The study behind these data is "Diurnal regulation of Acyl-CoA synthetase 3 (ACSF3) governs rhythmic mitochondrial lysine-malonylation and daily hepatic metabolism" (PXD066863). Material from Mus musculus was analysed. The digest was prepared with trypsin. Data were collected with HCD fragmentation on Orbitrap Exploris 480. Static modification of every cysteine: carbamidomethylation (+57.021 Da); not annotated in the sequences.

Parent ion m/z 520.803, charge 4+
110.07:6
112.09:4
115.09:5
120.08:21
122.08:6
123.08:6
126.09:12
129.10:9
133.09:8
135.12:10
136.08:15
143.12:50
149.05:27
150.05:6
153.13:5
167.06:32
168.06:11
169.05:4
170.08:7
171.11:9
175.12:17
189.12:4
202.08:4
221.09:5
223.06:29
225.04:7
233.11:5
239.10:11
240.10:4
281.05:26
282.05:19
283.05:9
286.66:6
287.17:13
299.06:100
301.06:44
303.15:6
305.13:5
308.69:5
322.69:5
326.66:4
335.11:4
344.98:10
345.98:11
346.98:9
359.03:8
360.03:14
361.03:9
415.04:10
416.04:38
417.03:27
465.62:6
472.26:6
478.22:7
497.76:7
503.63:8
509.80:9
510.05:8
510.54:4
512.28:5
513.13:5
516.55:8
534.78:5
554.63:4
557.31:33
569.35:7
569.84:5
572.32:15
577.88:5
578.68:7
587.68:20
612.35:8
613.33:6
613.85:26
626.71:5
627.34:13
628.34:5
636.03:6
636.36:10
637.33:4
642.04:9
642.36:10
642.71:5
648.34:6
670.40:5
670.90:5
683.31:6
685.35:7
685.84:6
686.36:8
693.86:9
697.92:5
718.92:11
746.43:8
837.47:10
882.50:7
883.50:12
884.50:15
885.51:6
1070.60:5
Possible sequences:
- YRPRAPIIAVTRNPQTAR (99%)
Formula: C91H154N32O24; Monoisotopic mass: 2079.1814 Da; Residues the ladder does not order: Y1-R2, P3-R4, A9-V10, T11-R12, P14-Q15
Peaks accounted for: {"immonium R-17": 112.09, "immonium Y": 136.08, "y1": 175.12, "y5^2": 286.66, "b4^2": 287.17, "b2-17": 303.15, "b5^2": 322.69, "b12^3": 465.62, "y8^2": 472.26, "b13^3": 503.63, "precursor-17^4": 516.55, "y10^2": 557.31, "b10^2": 569.35, "y5": 572.32, "b15^3": 578.68, "y16^3": 587.68, "b16^3": 612.35, "y11^2": 613.85, "b5-17": 627.34, "b17^3": 636.03, "b17^3 M+1": 636.36, "y12^2": 670.40, "y12^2 M+1": 670.90, "y6": 686.36, "b12^2": 697.92, "y13^2": 718.92, "b13-17^2": 746.43, "b7-17": 837.47}